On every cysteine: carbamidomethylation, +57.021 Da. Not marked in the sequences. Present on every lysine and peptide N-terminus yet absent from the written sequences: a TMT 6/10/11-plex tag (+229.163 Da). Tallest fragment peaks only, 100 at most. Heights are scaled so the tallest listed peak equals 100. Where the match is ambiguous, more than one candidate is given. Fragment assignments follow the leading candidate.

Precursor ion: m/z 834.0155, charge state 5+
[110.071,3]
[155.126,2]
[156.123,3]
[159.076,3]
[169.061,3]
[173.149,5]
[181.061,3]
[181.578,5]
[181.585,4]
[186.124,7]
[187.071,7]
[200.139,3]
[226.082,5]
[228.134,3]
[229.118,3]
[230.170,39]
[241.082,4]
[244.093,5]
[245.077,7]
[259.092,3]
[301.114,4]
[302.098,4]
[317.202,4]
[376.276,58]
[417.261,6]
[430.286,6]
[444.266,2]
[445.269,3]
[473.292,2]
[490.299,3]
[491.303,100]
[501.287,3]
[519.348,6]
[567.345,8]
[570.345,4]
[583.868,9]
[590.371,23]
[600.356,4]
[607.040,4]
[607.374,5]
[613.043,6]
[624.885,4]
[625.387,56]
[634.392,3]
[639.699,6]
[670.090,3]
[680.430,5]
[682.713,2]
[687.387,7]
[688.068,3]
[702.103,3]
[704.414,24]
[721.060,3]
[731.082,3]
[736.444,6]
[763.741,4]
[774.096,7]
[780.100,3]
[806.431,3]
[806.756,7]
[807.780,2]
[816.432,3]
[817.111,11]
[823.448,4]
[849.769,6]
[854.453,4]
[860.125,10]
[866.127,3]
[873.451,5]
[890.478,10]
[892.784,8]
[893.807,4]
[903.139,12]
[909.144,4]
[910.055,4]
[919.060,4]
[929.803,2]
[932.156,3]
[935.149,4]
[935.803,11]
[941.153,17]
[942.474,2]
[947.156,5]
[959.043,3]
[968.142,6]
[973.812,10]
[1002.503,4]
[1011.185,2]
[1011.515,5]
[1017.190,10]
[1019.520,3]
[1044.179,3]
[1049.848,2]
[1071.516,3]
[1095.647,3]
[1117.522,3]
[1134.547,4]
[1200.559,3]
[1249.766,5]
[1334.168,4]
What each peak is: imm(H) = 110.071, int EG-CO = 159.076, int EG-H2O = 169.061, int EG = 187.071, int NL-CO = 200.139, int EN-H2O = 226.082, int NL = 228.134, int LD = 229.118, whole tag = 230.170, int EE-H2O = 241.082, int EN = 244.093, int DE = 245.077, int EE = 259.092, int GEN = 301.114, int DEG = 302.098, b1 = 317.202, y1 = 376.276, b2 = 430.286, y2-H2O = 473.292, y2 = 491.303, b5(2+) = 519.348, b3 = 567.345, int PKD = 570.345, b6(2+) = 583.868, y3 = 590.371, b7-H3PO4(2+) = 625.387, b10(3+) = 639.699, b4 = 680.430, b11(3+) = 682.713, y4-NH3 = 687.387, y4 = 704.414, b13(3+) = 763.741, b14(3+) = 806.756, y5-NH3 = 816.432, b15(3+) = 849.769, y6-NH3 = 873.451, y6 = 890.478, b16(3+) = 892.784, b10-H3PO4(2+) = 910.055, b17(3+) = 935.803, int PKDENE = 942.474, b10(2+) = 959.043, b18(3+) = 973.812, y7-NH3 = 1002.503, b19(3+) = 1011.515, y7 = 1019.520, b20(3+) = 1049.848, y8-NH3 = 1117.522, y8 = 1134.547, b7-H3PO4 = 1249.766
Candidates:
1. SLHLKET[Phospho]PKDENEEEEENLDEGENVDK, confident
Modified residues: phosphorylation on T7 | Theoretical neutral mass: 4165.0399 Da | Explained intensity: 69% | Bond coverage: 21 of 26 | Measured neutral mass: 4165.041 Da | Order not shown by the fragments: T7-D10, N12-E13, G22-E23

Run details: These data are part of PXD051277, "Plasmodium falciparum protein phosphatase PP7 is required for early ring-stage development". In terms of species, the sample is from Plasmodium falciparum 3D7. Conditions of this sample: strain: 3D7 DiCre PP7-HA:loxP; material: schizonts (saponin-lysed parasite pellet); medium: RPMI 1640 with Albumax II in human erythrocytes; extract: SMOAC phosphopeptide enrichment, basic reversed-phase fractionation; tmt channels: vehicle (DMSO) vs rapamycin-induced PP7 disruption, 5 each; fraction: fraction 4. Digestion protease: trypsin. Instrument and fragmentation method: Orbitrap Eclipse, HCD.